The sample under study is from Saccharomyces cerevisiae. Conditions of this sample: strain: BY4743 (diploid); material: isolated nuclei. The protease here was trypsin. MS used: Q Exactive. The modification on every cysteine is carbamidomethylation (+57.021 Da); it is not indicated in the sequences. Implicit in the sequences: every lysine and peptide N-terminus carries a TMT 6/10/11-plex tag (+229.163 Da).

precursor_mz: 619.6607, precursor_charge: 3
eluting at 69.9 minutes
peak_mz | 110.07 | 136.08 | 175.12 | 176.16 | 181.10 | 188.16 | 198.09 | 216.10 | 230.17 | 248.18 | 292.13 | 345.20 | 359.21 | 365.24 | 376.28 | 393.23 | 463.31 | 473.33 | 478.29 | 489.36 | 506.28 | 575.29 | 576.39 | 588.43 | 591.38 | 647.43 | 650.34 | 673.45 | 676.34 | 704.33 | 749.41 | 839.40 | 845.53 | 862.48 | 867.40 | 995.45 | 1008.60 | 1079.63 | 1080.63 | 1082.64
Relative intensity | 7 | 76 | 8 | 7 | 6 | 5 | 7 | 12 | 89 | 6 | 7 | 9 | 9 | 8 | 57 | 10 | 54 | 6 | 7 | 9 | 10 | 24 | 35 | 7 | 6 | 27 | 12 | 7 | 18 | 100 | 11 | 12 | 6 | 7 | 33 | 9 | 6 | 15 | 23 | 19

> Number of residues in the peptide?
The peptide is 12 residues long.

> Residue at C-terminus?
It is lysine (K).

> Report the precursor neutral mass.
Take the m/z, subtract 1.00728, multiply what remains by 3, and you get 1855.960 Da.

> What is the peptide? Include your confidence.
  DTEEYQSQALSK (0.99)

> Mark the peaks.
b4	704.33
cleaved tag	230.17
imm. Y	136.08
y1	376.28
y2	463.31
y3	576.39
b5	867.40
y4	647.43
b3	575.29
a4	676.34
a5	839.40
QS internal	216.10
b6	995.45
b1	345.20
QS-H2O internal	198.09
YQ internal	292.13